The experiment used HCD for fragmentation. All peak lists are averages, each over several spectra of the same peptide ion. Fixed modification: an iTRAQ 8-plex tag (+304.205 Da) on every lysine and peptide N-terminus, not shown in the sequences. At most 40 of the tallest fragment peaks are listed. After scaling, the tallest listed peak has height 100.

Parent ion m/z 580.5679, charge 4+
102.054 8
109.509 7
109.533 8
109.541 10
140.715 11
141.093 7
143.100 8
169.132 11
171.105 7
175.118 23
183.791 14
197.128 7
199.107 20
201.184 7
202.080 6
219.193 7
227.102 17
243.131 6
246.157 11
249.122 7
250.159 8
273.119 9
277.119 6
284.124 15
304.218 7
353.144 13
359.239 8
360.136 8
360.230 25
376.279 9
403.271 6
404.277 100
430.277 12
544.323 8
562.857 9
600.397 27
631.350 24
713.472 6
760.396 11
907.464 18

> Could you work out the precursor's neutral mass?
2318.242 Da. Working: subtract the proton mass 1.00728 from the m/z, then multiply by 4.

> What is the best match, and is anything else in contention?
VPVLETPEGSVFESNAIAR, 99%

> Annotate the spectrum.
102.054 -> imm. E, 169.132 -> internal PV-CO, 175.118 -> y(1), 197.128 -> internal PV, 199.107 -> internal TP, 202.080 -> internal SN, 227.102 -> internal PE, 243.131 -> internal LE, 246.157 -> y(2), 249.122 -> internal FE-CO, 273.119 -> internal SNA, 277.119 -> internal FE, 284.124 -> internal PEG, 359.239 -> y(3), 376.279 -> a(1), 404.277 -> b(1), 430.277 -> y(4), 544.323 -> y(5), 600.397 -> b(3), 631.350 -> y(6), 713.472 -> b(4), 760.396 -> y(7), 907.464 -> y(8)

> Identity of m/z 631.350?
Identity of m/z 631.350: y(6) - the last 6 residues (SNAIAR), charge 1+.

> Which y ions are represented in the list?
y1, y2, y3, y4, y5, y6, y7 and y8.

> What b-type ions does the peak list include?
b1, b3 and b4.